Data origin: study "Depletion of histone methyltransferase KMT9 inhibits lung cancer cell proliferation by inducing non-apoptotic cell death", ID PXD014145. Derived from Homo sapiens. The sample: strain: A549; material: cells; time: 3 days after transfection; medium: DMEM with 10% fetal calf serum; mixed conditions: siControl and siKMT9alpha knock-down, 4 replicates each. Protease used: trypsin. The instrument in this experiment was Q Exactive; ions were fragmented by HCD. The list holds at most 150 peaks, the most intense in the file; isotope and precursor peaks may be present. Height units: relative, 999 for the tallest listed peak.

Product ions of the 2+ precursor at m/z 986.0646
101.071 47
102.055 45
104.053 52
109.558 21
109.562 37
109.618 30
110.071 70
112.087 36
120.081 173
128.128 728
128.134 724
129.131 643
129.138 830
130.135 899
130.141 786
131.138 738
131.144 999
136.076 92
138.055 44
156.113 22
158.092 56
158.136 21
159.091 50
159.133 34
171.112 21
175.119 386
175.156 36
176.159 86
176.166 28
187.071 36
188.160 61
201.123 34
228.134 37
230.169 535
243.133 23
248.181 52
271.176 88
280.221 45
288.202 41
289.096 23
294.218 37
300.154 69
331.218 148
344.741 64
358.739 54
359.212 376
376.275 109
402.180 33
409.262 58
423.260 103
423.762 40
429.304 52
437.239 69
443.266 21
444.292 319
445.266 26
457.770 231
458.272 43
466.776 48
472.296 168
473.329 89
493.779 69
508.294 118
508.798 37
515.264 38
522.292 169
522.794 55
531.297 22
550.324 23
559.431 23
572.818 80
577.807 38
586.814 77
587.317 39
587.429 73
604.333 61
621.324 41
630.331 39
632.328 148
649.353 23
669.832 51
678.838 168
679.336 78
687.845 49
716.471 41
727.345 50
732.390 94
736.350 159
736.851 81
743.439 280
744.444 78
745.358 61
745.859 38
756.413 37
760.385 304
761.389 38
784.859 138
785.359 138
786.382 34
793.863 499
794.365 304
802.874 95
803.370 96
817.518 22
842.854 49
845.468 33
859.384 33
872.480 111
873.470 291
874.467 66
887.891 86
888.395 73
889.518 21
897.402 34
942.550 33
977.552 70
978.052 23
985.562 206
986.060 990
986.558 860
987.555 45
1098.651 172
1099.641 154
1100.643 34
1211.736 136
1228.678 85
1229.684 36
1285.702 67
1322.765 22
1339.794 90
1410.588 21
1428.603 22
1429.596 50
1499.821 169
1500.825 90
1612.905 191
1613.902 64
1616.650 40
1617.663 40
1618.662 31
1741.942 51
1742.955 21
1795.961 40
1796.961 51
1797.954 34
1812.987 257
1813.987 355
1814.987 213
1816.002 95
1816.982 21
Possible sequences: {"(tmt)-ELC(cam)QLLLEGLEGVLR": "firm, 99%"}
Theoretical neutral mass: 1970.1073 Da; Precursor error: +3.7 ppm; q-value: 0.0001; Species: Homo sapiens; Precursor neutral mass: 1970.115 Da; Stretches of unproven order: L10-E11, G12-V13
Interpreted peaks:
| m/z | ion |
|---|---|
| 101.071 | imm. Q |
| 102.055 | imm. E |
| 112.087 | imm. R-17 |
| 128.128 | reporter ion |
| 128.134 | reporter ion |
| 129.131 | reporter ion |
| 129.138 | reporter ion |
| 130.135 | reporter ion |
| 130.141 | reporter ion |
| 131.138 | reporter ion |
| 131.144 | reporter ion |
| 158.092 | y1-17 |
| 175.119 | y1 |
| 230.169 | cleaved tag |
| 271.176 | y2-17 |
| 288.202 | y2 |
| 300.154 | internal LEG |
| 331.218 | a1 |
| 359.212 | b1 |
| 402.180 | internal LC(cam)Q |
| 444.292 | y4 |
| 472.296 | b2 |
| 515.264 | internal LC(cam)QL |
| 604.333 | a3 |
| 632.328 | b3 |
| 732.390 | a4 |
| 743.439 | y7 |
| 744.444 | y7 iso1 |
| 760.385 | b4 |
| 761.389 | b4 iso1 |
| 845.468 | a5 |
| 872.480 | y8 |
| 873.470 | b5 |
| 874.467 | b5 iso1 |
| 977.552 | parent-17^2+ |
| 978.052 | parent-17^2+ iso1 |
| 986.060 | parent^2+ |
| 986.558 | parent^2+ iso1 |
| 1098.651 | y10 |
| 1211.736 | y11 |
| 1228.678 | b8 |
| 1229.684 | b8 iso1 |
| 1285.702 | b9 |
| 1322.765 | y12-17 |
| 1339.794 | y12 |
| 1499.821 | y13 |
| 1500.825 | y13 iso1 |
| 1612.905 | y14 |
| 1613.902 | y14 iso1 |